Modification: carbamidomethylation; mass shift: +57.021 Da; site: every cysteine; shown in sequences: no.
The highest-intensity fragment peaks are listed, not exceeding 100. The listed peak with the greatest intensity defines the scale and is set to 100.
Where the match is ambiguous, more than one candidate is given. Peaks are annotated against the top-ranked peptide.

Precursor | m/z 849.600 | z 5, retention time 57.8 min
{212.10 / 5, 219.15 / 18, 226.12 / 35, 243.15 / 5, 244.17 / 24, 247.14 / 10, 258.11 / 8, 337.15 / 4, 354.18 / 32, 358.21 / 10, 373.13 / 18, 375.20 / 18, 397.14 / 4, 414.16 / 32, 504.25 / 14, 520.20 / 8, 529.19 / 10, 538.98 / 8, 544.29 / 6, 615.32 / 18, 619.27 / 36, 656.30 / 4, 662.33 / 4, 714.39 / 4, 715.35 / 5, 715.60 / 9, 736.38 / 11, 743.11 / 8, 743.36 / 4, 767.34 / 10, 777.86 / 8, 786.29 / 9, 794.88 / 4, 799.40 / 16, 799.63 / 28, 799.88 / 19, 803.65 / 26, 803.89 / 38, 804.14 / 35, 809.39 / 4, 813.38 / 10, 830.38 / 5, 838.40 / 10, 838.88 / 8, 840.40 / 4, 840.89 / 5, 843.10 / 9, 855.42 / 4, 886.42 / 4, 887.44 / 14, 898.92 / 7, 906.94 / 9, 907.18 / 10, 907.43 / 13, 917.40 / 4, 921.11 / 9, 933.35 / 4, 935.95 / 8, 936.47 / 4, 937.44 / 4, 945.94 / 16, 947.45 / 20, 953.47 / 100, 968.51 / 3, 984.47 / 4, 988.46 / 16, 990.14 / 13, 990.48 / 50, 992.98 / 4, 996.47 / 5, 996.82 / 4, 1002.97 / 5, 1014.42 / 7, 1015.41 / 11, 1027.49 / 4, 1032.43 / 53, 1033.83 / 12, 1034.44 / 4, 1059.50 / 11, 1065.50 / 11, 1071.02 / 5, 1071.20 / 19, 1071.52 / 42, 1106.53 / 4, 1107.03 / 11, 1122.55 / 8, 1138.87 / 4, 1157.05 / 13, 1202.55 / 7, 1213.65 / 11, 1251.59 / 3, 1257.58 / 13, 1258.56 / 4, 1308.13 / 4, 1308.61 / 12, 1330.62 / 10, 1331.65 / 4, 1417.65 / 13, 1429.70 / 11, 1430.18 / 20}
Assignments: 244.17 [y2 +PK]; 358.21 [y3 +N]; 544.29 [y4 +W]; 615.32 [y5 +A]; 714.39 [y6 +V]; 988.46 [y8 +NC]; 1202.55 [y10 +DV]; 1330.62 [y11 +Q]; 1417.65 [y12 +S]; 777.86 [y13²⁺ +H]; 813.38 [y14²⁺ +A]; 945.94 [y16²⁺ +HQ]; 1071.02 [y18²⁺ +HL]; 1106.53 [y19²⁺ +A]; 1157.05 [y20²⁺ +T]; 809.39 [y21³⁺ +L]; 838.40 [y22³⁺ +S]; 887.44 [y23³⁺ +F]; 921.11 [y24³⁺ +T]; 1429.70 [y25²⁺ +P]; 953.47 [y25³⁺]; 1071.20 [y28³⁺ +PQQ]; 247.14 [b2 +VF]; 375.20 [b3 +Q]; 504.25 [b4 +E]; 619.27 [b5 +D]; 830.38 [b7 +PN]; 917.40 [b8 +S]; 1032.43 [b9 +D]; 937.44 [y16-NH3²⁺]; 1014.42 [b9-H2O]; 1015.41 [b9-NH3]; 219.15 [a2]; 354.18 [internal PQQ]; 373.13 [internal QED]; 414.16 [internal DPNS]; 520.20 [internal FQED]; 1071.52 [y18²⁺+i]; 1107.03 [y19²⁺+i]
Peptide call: VFQEDPNSDPQQPTFSLTAHLHQAHSQDVNCVAWNPK as its M+1 isotope
Estimated probability: 70%
Not ruled out: VFQEDPNSDPQQ[+0.9840]PTFSLTAHLHQAHSQDVNCVAWNPK 10%; VFQEDPNSDPQ[+0.9840]QPTFSLTAHLHQAHSQDVNCVAWNPK 10%
Organism: Homo sapiens | Measured neutral mass: 4242.964 Da (M+1 peak)

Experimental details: Sample: Homo sapiens. Recorded for this sample: material: exosomes (extracellular vesicles) from AML blasts; clinical group: acute myeloid leukemia; method: LC-MS/MS, Q Exactive. Proteolysis was carried out with trypsin. Precursor fragmentation: HCD.